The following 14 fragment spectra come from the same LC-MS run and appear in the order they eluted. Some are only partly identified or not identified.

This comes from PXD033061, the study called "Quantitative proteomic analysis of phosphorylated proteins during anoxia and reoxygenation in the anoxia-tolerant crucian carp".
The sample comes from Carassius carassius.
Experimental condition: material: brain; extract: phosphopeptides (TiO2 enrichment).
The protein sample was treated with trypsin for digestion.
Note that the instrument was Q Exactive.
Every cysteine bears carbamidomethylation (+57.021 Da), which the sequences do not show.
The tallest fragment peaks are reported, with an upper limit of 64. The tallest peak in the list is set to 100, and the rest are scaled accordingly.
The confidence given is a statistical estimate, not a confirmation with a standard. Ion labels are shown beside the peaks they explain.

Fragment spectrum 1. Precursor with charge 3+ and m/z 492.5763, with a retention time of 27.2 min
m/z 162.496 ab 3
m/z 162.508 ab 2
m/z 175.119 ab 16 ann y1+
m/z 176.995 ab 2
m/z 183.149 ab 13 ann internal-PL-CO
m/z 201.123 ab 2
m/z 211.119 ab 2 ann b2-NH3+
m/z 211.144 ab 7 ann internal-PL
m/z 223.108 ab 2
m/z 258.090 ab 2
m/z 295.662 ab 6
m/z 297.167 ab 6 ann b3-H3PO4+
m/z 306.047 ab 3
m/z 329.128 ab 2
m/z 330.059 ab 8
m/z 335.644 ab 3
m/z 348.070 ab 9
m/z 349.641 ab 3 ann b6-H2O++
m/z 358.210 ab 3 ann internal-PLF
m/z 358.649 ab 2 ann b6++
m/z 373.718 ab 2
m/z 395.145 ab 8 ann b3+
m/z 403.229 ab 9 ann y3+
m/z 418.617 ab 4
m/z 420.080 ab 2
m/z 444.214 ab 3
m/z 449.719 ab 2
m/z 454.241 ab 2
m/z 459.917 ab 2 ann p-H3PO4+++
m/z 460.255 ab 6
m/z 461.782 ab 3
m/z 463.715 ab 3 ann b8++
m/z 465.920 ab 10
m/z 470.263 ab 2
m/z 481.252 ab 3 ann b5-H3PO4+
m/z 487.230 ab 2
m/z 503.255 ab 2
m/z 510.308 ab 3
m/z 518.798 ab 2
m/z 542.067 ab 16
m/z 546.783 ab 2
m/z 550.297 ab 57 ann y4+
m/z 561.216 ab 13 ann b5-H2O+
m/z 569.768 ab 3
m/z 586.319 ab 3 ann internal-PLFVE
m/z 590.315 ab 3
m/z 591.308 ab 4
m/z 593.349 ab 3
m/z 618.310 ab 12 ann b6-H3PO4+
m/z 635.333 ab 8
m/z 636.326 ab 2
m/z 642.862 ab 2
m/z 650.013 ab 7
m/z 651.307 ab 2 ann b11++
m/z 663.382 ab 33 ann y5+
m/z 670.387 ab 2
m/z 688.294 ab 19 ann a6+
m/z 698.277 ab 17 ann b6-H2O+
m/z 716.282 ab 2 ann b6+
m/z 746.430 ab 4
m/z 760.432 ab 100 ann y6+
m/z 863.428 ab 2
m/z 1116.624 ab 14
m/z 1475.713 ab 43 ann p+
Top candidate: ARS[Phospho]PSHPLFVER - very strong, 99%
Calculated mass: 1474.7082 Da | Bond coverage: 6 of 11 | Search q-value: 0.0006

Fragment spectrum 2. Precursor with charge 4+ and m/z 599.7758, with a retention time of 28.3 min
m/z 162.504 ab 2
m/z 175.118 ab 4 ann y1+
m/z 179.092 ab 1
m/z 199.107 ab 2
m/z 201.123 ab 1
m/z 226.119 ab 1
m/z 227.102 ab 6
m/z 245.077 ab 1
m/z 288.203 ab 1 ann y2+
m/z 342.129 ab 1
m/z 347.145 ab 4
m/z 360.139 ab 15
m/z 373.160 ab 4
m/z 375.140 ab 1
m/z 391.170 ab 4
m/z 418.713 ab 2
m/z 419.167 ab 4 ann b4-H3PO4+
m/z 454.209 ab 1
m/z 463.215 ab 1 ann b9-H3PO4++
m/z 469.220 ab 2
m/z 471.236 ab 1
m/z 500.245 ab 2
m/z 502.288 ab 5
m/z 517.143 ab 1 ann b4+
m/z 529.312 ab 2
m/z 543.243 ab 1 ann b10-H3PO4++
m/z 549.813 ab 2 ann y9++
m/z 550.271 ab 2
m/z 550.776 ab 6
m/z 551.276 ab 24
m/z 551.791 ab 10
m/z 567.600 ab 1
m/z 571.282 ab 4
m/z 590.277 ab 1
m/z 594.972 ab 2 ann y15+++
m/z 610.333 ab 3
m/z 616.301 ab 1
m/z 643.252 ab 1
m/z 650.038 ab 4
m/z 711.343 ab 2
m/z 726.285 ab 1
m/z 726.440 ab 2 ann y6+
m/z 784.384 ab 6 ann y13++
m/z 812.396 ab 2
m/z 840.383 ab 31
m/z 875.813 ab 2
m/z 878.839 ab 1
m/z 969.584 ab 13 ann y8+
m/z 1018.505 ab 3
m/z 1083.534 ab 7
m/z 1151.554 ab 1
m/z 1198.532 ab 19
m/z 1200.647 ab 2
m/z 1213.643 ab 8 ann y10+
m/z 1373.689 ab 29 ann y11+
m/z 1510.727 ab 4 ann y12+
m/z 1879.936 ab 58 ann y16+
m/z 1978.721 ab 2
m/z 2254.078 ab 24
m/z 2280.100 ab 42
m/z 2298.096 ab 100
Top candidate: [Gln->pyro-Glu]-QTS[Phospho]HPSKGHCDESRPELVLR - moderate, 70% / [Gln->pyro-Glu]-QT[Phospho]SHPSKGHCDESRPELVLR - very weak, 30%
Same sequence; the site is what is uncertain.

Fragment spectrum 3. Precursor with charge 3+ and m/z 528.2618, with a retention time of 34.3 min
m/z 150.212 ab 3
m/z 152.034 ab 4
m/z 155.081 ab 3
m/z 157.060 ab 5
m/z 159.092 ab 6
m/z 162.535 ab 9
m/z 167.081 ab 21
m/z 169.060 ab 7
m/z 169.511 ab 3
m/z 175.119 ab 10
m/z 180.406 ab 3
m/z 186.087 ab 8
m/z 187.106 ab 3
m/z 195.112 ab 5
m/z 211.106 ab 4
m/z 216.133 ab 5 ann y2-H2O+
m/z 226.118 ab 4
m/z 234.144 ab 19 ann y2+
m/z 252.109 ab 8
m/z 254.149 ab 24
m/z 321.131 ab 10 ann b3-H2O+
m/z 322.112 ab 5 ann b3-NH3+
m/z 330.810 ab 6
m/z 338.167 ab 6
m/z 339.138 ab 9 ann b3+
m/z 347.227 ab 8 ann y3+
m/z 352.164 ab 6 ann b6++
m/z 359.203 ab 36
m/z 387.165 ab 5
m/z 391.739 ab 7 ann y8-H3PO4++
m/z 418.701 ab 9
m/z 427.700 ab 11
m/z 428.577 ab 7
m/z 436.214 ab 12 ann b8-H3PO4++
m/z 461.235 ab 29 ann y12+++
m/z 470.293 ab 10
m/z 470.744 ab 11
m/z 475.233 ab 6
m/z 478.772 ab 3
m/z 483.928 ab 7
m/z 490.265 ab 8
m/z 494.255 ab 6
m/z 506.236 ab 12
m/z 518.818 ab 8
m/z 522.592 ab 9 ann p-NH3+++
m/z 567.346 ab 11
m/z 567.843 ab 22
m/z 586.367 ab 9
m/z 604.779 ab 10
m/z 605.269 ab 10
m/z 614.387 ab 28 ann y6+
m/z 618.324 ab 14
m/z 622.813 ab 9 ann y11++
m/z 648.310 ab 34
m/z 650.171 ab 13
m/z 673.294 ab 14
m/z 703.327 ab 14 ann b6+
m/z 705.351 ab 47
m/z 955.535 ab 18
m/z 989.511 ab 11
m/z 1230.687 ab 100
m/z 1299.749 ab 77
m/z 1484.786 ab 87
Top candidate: SNHINHVS[Phospho]PGLLSK - strong, 90%
Calculated mass: 1581.7665 Da | Bond coverage: 6 of 13 | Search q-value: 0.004

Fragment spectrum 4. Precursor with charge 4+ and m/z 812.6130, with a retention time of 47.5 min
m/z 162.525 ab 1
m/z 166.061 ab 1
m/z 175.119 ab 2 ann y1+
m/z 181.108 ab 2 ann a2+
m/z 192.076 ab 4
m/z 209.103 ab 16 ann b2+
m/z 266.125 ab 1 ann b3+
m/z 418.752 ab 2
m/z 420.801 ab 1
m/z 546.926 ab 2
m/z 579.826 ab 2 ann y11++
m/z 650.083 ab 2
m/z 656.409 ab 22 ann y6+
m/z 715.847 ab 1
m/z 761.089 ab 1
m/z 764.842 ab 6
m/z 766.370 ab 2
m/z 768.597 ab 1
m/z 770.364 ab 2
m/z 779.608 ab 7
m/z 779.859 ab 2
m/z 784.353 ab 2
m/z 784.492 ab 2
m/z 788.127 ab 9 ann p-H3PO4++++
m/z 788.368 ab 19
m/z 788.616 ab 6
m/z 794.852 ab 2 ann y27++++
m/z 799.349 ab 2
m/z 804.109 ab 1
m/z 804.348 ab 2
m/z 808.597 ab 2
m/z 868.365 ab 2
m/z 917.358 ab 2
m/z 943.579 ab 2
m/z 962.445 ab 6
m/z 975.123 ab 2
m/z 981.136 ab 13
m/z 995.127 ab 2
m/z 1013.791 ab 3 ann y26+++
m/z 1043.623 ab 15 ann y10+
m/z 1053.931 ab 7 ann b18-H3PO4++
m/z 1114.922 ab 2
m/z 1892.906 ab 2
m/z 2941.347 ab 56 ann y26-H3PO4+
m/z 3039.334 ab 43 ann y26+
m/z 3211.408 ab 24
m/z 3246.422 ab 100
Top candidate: AHGPEQQELRDCES[Phospho]DQEDTGTKPASLLR - strong, 90%
Calculated mass: 3246.4249 Da | Bond coverage: 7 of 27 | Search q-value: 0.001

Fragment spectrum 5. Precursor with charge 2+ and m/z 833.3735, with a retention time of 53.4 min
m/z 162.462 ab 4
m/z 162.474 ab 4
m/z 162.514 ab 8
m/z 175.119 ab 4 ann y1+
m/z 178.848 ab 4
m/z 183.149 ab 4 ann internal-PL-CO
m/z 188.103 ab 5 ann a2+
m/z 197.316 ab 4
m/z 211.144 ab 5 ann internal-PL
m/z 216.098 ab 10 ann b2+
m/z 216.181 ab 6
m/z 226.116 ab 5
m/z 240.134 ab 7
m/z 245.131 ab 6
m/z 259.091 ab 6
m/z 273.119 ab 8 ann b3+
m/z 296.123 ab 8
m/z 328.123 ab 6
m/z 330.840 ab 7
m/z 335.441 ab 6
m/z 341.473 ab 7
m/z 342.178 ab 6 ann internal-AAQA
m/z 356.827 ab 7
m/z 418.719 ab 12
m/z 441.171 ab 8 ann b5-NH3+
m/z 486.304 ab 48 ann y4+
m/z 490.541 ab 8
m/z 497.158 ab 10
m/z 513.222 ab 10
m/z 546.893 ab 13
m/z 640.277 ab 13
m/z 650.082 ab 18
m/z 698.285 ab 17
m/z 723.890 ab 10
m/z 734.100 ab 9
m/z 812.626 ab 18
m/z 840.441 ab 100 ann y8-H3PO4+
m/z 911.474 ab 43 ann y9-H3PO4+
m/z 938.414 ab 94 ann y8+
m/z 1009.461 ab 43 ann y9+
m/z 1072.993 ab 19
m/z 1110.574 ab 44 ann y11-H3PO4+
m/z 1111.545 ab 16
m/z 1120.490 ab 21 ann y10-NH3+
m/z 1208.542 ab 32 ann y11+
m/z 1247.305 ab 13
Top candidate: NTGNAAQAPMGS[Phospho]PLTR - strong, 90%
Calculated mass: 1664.7342 Da | Bond coverage: 7 of 15 | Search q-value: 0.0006

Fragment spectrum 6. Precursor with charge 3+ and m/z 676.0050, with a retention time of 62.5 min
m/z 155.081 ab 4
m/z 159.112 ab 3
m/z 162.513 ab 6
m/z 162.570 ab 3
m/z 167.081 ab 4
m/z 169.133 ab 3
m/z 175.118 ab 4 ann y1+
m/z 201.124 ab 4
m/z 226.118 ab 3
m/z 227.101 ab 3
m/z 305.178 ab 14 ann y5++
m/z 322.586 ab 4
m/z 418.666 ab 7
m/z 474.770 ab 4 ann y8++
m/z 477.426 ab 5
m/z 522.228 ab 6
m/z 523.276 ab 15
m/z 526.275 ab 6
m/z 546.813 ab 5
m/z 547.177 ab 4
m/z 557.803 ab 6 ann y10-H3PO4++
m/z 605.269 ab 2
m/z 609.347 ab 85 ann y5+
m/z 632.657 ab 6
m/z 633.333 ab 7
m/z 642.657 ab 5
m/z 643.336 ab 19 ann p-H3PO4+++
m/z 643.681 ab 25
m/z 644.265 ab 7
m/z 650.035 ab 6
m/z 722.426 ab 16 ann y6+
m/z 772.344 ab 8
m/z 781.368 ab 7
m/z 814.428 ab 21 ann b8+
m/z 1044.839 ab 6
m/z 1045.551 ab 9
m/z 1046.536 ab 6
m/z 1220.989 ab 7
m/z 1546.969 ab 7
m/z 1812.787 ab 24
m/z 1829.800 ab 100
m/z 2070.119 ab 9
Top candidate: GGLKVETEPS[Phospho]PEIPSHLR - strong, 90%
Calculated mass: 2024.9932 Da | Bond coverage: 5 of 17 | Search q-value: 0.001

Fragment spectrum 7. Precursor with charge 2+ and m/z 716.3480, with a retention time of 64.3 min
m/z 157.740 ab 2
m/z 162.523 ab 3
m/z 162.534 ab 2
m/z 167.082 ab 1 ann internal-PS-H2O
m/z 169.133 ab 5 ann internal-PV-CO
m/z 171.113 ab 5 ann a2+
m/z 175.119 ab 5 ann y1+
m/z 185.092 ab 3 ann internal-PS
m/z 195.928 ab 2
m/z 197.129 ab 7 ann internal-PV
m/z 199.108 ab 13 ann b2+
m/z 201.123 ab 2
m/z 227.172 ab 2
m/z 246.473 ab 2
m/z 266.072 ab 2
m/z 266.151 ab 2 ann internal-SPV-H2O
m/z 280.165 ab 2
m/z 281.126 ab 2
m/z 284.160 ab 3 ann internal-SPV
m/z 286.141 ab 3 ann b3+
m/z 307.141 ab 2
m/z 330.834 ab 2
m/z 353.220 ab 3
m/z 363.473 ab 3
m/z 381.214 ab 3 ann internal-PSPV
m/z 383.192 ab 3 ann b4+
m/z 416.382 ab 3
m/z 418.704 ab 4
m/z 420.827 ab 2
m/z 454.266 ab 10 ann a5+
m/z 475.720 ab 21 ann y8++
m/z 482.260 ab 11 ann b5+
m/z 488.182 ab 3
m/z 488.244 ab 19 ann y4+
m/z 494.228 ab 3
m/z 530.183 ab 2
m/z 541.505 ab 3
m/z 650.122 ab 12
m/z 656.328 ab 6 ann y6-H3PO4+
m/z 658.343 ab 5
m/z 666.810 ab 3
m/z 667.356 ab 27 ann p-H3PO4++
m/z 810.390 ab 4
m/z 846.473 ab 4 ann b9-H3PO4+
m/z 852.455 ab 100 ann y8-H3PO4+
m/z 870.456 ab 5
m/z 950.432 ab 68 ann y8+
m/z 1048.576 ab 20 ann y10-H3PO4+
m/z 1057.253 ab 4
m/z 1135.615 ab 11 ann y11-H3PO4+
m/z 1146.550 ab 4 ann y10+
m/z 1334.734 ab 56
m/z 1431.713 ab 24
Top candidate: TPSPVPVVS[Phospho]PSER - very strong, 99%
Calculated mass: 1430.6807 Da | Bond coverage: 6 of 12 | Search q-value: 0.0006

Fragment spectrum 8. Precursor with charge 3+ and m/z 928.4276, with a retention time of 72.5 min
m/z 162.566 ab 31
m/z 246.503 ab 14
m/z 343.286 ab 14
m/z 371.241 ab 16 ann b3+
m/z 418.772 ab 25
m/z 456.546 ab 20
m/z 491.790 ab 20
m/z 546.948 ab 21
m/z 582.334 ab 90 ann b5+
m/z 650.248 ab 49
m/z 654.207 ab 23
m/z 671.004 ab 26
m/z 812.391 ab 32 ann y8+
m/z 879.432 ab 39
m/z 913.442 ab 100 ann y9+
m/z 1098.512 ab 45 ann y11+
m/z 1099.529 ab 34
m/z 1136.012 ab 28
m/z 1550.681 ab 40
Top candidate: RTLPNPPS[Phospho]EEEAVNAGQTAYSTGSAR - weak, 60%

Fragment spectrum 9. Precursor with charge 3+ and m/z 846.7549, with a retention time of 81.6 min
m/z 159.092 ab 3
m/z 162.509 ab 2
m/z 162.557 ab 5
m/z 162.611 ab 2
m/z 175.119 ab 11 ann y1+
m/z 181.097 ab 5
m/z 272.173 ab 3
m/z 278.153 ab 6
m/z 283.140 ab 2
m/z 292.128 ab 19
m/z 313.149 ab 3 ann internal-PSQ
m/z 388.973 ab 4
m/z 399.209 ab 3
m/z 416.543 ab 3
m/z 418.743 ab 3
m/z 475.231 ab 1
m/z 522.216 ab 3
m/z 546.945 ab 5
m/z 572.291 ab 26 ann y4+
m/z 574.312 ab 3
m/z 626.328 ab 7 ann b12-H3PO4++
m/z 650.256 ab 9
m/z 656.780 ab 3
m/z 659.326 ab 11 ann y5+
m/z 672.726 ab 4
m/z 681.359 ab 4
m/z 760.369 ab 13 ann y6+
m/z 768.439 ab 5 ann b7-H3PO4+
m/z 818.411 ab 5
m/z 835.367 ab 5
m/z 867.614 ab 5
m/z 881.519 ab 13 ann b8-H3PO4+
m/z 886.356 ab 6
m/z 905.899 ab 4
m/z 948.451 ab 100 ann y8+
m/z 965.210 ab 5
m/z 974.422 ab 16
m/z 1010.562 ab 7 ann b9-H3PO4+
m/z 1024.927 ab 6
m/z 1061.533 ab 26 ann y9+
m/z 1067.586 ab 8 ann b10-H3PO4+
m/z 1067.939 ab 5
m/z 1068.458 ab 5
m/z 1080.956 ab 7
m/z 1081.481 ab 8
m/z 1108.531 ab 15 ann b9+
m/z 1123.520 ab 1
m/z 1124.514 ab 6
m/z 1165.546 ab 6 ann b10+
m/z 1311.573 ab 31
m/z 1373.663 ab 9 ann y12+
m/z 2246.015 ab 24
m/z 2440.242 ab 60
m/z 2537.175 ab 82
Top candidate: RLQLSTS[Phospho]LEGPSQITSTSPYHR - weak, 40% / RLQLS[Phospho]TSLEGPSQITSTSPYHR - very weak, 35% / RLQLST[Phospho]SLEGPSQITSTSPYHR - very weak, 15%
Same sequence; the site is what is uncertain.

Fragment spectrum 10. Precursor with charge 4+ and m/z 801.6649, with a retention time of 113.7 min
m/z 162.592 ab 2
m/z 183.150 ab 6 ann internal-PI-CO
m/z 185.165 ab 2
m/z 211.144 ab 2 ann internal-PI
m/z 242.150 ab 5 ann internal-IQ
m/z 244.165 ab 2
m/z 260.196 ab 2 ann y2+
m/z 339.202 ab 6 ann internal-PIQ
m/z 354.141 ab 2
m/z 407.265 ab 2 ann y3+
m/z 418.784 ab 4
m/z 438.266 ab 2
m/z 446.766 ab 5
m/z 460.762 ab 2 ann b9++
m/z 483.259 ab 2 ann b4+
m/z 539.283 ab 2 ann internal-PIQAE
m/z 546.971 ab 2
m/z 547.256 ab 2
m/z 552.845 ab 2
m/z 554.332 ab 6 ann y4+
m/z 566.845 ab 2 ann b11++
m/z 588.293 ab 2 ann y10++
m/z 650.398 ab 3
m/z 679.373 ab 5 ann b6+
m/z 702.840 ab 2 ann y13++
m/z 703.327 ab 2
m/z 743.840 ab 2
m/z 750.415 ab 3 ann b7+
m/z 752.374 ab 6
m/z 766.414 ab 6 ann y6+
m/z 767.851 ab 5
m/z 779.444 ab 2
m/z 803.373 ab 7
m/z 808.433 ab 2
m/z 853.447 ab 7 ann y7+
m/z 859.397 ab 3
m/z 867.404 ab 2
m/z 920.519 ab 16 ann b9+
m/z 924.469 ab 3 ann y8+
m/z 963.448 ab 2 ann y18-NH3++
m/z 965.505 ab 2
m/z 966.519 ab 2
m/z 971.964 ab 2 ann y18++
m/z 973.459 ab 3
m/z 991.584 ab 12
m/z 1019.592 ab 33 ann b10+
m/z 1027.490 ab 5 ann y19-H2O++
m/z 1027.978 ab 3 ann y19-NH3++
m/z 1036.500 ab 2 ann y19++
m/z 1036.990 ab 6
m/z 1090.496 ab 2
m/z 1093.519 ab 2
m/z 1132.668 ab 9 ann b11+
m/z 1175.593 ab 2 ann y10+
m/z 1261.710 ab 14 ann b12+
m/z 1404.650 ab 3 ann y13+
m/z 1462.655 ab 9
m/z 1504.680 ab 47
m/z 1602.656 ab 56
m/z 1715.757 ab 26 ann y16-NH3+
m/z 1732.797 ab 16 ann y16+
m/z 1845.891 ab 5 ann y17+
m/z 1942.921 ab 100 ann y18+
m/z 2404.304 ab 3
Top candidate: [Gln->pyro-Glu]-QKDKPVAGIVIEPIQAEGGDNHASPDFFIK - very strong, 99%
Calculated mass: 3202.6299 Da | Bond coverage: 17 of 29 | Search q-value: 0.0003

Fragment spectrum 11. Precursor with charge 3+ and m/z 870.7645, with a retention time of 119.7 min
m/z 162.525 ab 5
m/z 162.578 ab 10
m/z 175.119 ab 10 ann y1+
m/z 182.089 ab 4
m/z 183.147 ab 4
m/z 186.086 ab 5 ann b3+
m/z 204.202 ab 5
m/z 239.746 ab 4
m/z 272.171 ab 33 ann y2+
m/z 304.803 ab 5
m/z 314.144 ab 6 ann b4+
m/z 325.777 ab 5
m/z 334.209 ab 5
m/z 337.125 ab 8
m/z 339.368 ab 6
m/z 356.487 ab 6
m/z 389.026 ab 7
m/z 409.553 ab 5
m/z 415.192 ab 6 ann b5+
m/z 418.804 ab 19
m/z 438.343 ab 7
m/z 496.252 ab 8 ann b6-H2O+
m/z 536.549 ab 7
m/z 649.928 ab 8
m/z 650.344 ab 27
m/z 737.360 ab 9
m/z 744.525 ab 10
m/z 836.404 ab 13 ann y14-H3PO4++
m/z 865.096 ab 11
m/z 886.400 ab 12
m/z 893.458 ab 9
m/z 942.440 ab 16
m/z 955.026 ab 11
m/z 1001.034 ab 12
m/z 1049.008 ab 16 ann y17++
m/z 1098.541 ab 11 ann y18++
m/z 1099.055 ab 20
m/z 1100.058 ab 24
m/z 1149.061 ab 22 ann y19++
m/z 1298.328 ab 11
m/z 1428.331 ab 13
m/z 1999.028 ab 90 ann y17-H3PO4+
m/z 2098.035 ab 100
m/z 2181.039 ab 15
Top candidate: GAGQTVTIIAQYRPEELALCS[Phospho]PR - strong, 85%
Calculated mass: 2609.2673 Da | Bond coverage: 6 of 22

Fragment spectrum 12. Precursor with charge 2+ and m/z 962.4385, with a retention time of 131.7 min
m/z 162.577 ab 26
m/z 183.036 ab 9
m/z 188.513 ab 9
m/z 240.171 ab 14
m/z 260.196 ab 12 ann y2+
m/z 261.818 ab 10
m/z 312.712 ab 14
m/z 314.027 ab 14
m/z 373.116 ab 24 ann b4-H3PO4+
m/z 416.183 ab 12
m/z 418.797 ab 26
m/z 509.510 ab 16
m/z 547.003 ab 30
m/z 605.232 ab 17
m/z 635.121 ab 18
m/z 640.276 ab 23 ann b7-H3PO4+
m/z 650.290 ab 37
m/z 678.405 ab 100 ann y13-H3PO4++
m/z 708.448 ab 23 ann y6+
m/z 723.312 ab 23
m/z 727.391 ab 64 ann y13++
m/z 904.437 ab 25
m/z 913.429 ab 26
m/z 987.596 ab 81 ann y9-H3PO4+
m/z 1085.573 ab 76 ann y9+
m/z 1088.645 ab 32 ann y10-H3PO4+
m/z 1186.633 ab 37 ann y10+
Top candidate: S[Phospho]MGDPGITPLS[Phospho]PTHILK - strong, 85%
Calculated mass: 1922.8614 Da | Bond coverage: 5 of 16 | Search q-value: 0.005

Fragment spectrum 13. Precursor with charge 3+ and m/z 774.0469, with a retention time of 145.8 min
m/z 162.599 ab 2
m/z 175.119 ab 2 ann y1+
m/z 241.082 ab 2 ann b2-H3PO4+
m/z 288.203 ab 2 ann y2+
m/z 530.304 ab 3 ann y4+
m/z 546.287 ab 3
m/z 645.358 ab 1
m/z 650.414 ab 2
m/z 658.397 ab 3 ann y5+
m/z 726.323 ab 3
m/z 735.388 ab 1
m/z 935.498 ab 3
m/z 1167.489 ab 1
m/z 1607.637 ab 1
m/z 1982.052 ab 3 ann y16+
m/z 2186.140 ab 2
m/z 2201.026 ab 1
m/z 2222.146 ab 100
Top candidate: [Acetyl]-S[Phospho]ELDQLRQEAEQLKNQIR - strong, 90%
Calculated mass: 2319.1220 Da | Bond coverage: 5 of 17 | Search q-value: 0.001

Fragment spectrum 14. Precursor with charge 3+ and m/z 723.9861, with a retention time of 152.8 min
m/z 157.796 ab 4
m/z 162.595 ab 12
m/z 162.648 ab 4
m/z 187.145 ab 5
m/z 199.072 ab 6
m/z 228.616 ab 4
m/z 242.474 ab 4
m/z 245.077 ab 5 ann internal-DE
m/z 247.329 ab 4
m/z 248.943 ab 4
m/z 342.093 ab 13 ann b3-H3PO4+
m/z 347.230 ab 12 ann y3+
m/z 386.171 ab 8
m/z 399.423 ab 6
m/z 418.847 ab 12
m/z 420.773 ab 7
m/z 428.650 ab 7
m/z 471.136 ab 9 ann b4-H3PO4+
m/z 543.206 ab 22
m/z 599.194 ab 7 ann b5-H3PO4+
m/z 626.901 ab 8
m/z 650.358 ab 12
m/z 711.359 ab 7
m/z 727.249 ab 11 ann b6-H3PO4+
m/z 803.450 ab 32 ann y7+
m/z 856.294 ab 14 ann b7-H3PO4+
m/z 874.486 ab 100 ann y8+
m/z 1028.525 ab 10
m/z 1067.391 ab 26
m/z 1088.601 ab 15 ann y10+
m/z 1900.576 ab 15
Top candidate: [Acetyl]-S[Phospho]DDEQQEQTIAEDLVVTK - very strong, 99%
Calculated mass: 2168.9362 Da | Bond coverage: 4 of 17